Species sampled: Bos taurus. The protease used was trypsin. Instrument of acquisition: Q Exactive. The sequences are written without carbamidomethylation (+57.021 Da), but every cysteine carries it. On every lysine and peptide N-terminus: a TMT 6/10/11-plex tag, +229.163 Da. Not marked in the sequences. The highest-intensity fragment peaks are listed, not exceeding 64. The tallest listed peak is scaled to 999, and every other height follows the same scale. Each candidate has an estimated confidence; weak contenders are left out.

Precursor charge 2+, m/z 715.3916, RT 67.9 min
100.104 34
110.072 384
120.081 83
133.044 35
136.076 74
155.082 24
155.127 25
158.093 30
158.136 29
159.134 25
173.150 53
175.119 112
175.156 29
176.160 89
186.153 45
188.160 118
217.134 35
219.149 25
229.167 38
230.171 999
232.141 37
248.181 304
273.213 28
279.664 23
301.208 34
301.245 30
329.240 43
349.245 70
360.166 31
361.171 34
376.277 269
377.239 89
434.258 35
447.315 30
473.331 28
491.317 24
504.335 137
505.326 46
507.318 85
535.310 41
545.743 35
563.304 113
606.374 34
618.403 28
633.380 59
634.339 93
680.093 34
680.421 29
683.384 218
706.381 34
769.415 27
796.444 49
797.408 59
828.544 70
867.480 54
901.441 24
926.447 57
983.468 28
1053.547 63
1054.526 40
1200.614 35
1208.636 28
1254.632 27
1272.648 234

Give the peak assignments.
120.081 [Imm-F]; 136.076 [Imm-Y]; 230.171 [cleaved tag]; 349.245 [a1]; 376.277 [y1]; 377.239 [b1]; 434.258 [b2]; 447.315 [y2]; 504.335 [y3]; 535.310 [a3]; 563.304 [b3]; 633.380 [y4]; 634.339 [b4]; 706.381 [precursor-H2O(2+)]; 769.415 [a5]; 796.444 [y5]; 797.408 [b5]; 867.480 [y6]; 926.447 [b6]; 983.468 [b7]; 1053.547 [y8]

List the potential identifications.
1) FGEAYEGAK, probability 99%

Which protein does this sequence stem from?
Serum amyloid A protein (SAA1, P35541), residues 24 to 32 (shared; other genes: 2).

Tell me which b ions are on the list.
b1, b2, b3, b4, b5, b6 and b7.

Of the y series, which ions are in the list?
y1, y2, y3, y4, y5, y6 and y8.